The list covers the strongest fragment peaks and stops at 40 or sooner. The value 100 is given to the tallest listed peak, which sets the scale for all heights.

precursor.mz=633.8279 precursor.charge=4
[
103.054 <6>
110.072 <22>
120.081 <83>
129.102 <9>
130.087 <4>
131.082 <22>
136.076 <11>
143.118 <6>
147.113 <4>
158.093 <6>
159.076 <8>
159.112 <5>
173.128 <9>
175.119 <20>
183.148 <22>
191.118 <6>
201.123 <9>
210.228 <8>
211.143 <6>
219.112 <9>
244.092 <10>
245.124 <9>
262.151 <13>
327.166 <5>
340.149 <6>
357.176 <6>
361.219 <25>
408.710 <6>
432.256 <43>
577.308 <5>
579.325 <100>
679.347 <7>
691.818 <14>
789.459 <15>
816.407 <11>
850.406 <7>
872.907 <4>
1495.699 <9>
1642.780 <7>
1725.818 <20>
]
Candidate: SASVYHSLGIDHDLFTPIFAVSR
Chance of being right: 90%
Mods: none
Chemical formula: C116H174N30O34
Precursor mass error: +0.6 ppm
Explained intensity: 81%
Neutral mass: 2531.282 Da
Ions assigned: y5 at 579.33, imm. F at 120.08, y4 at 432.26, y3 at 361.22, imm. H at 110.07, a2 at 131.08, internal PI-CO at 183.15, b16-H2O at 1725.82, y1 at 175.12, y7 at 789.46, b13^2 at 691.82, y2 at 262.15, imm. Y at 136.08, internal SL-CO at 173.13, internal SL at 201.12, internal FA at 219.11, y2-NH3 at 245.12, b2 at 159.08, b15 at 1642.78, internal PI at 211.14, y1-NH3 at 158.09, internal FA-CO at 191.12, b4-H2O at 327.17

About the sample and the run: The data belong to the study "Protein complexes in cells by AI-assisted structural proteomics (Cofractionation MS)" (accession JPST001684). The sample derives from Bacillus subtilis subsp. subtilis str. 168. Recorded for this sample: strain: 168. Enzymatic digestion was performed using trypsin. Instrument: Q Exactive.